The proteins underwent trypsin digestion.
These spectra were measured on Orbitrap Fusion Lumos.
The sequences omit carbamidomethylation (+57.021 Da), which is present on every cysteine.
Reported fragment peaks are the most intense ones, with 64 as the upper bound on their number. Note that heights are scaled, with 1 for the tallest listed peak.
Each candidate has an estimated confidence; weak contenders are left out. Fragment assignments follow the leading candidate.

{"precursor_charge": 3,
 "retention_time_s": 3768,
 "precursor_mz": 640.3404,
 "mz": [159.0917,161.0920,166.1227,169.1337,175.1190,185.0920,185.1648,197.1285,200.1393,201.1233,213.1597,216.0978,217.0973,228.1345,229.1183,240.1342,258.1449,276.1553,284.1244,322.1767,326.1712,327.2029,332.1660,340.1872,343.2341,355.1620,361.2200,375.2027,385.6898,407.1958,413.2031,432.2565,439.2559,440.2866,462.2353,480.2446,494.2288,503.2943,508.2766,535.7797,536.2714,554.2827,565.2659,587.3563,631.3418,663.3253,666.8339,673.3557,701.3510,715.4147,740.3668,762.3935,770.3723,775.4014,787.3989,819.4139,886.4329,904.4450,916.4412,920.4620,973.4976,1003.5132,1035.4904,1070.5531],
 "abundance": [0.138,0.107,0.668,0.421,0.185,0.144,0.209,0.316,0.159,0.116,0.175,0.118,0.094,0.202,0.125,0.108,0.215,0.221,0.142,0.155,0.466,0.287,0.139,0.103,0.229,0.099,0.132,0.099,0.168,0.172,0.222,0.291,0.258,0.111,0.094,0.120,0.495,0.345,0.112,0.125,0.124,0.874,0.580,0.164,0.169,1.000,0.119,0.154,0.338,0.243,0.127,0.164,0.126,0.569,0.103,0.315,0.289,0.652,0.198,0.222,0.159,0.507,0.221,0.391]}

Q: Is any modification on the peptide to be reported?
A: No, nothing to report.

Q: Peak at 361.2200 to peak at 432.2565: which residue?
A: The gap amounts to 71.0365; the matching residue is alanine (A) at residue mass 71.0371.

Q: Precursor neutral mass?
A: 1917.999 Da, calculated as (m/z − 1.00728) × 3.

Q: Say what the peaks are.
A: y1 at 175.12, y3 at 361.22, y4 at 432.26, y5 at 503.29, y6 at 663.33, y6^2+ at 332.17, y7 at 762.39, y8 at 819.41, y9 at 920.46, y10 at 1035.49, y13^2+ at 666.83, y14^2+ at 740.37, b2 at 213.16, b3 at 327.20, b4 at 440.29, b5 at 587.36, a2 at 185.16, internal-TGV-H2O at 240.13, internal-TGV at 258.14, internal-NIF at 375.20, internal-PSID at 413.20

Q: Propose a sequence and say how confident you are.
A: VLNIFPSIDTGVCAASVR [secure, 99%]

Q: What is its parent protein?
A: Thiol peroxidase (tpx, P0A864), residues 49 to 66.

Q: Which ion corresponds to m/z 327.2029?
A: Identity of m/z 327.2029: b3 - the first 3 residues (VLN), charge 1+.